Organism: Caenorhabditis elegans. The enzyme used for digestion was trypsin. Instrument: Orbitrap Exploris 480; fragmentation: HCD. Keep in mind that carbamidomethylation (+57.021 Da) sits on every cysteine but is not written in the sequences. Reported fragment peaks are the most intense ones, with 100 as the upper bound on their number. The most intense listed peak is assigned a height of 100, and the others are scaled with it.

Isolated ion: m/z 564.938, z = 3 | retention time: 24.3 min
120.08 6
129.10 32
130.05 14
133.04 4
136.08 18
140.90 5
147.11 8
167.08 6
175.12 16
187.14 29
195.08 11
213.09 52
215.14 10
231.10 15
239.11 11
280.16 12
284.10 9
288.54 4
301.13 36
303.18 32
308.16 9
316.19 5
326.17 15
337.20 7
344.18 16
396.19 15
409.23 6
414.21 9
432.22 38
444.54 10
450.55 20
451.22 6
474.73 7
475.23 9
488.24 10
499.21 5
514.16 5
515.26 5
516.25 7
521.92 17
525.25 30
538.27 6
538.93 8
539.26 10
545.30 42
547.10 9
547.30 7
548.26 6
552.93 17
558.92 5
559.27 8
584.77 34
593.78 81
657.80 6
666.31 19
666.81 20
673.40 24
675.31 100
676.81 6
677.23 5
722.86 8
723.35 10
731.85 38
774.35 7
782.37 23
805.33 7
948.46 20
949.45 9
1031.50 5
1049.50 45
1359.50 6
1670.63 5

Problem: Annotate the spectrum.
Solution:
y1 175.12
y2 303.18
y3 432.22
y4 545.30
y5 673.40
y5++ 337.20
y7++ 474.73
y8 1049.50
y8++ 525.25
y9++ 593.78
y10++ 675.31
y10+++ 450.55
y11++ 731.85
y11+++ 488.24
y12++ 782.37
y12+++ 521.92
b1 130.05
b2 231.10
b3 344.18
y3-H2O 414.21
y8-H2O 1031.50
y8-H2O++ 516.25
y9-H2O++ 584.77
y10-H2O++ 666.31
y10-NH3++ 666.81
y11-H2O++ 722.86
y11-NH3++ 723.35
b2-H2O 213.09
b3-H2O 326.17
a3 316.19
internal TL-CO 187.14
internal TL 215.14
internal HT 239.11
internal YH 301.13
internal TLYH 515.26
Imm-C(cam) 133.04
Imm-Y 136.08

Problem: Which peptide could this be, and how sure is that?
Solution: (+42.01)-STLYHTCDKIEQR
Estimated confidence: 99%